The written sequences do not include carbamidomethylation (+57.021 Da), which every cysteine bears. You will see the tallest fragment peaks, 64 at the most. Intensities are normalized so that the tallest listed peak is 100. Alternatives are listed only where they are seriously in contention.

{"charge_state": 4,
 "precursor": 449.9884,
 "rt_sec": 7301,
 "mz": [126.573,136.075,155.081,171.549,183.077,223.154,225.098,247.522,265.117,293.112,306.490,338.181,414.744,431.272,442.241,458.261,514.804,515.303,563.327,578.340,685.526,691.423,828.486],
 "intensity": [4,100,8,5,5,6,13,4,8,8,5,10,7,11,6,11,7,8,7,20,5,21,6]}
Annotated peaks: 136.075 is immonium Y, 183.077 is b2-H2O, 225.098 is internal SH, 265.117 is internal YE-CO, 293.112 is internal YE, 338.181 is internal ISH, 414.744 is y7²⁺, 431.272 is y4, 458.261 is y8²⁺, 514.804 is y9²⁺, 515.303 is y9²⁺ 13C, 578.340 is y5, 691.423 is y6, 828.486 is y7
Peptide call: EAYYELISHIFAGRK
Confidence in the match: 0.90
PTMs: none
Intensity explained: 82%
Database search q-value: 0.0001
From protein: Hexose-6-phosphate dehydrogenase/glucose 1-dehydrogenase (H6PD, A0A671WC99)
Taxon: Sparus aurata
Neutral mass: 1795.924 Da
Residues whose order the peaks leave open: E1-L6, A12-K15

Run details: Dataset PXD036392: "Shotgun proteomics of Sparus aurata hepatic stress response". The biological source of the sample is Sparus aurata. Conditions of this sample: material: liver; trial: overcrowding; time: 54 days. The digesting enzyme was trypsin. The experiment used Q Exactive as its mass spectrometer.